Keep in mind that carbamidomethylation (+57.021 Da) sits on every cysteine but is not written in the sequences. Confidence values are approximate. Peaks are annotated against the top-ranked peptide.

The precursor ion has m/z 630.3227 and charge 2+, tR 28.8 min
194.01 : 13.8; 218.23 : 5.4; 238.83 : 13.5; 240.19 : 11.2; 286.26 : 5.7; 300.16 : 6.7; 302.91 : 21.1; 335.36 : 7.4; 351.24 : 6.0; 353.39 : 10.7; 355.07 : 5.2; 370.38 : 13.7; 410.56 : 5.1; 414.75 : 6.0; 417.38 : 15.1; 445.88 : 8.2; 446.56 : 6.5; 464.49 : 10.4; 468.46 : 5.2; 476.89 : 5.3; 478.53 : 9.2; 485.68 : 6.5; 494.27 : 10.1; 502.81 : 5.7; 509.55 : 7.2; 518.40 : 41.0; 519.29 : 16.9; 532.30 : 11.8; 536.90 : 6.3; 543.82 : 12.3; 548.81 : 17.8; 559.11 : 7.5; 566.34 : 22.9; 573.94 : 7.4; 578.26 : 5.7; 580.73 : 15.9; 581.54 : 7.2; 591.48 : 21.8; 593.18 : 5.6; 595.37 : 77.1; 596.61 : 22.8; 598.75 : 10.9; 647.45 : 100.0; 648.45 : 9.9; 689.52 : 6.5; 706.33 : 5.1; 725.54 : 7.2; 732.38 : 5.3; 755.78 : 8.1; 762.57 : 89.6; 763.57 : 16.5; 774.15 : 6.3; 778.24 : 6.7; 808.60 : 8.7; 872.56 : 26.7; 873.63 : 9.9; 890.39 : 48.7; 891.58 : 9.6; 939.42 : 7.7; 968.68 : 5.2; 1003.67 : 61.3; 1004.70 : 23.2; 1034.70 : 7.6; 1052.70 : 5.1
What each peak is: b2-NH3 (240.19), y2-NH3 (286.26), b3-NH3 (353.39), b3 (370.38), y3 (417.38), y7^2 (445.88), y4 (518.40), y4 isotope (519.29), y9^2 (566.34), b5-H2O (595.37), y5 (647.45), y5 isotope (648.45), b6-NH3 (725.54), y6 (762.57), y6 isotope (763.57), y7-H2O (872.56), y7-H2O isotope (873.63), y7 (890.39), y7 isotope (891.58), y8 (1003.67), y8 isotope (1004.70)
Suggested sequence: QKLQDETNQR 0.99
PTMs: none; Elemental formula: C50H86N18O20; Mass error: +3.4 ppm; Cleavages seen: 7 of 9; From protein: Glial fibrillary acidic protein (GFAP, Q28115); Protein positions: 149-158; Taxon: Bos taurus; Measured neutral mass: 1258.631 Da

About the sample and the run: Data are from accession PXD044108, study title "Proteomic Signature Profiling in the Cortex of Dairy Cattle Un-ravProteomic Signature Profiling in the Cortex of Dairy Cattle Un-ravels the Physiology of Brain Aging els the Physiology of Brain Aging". In terms of species, the sample is from Bos taurus. Sample conditions: material: brain cortex; health: healthy; treatment: adult (7-12 years). Digested with trypsin. The peptide ions were fragmented by CID; the mass spectrometer was LTQ Orbitrap. Fragment masses are of low resolution, good to about 0.5 m/z.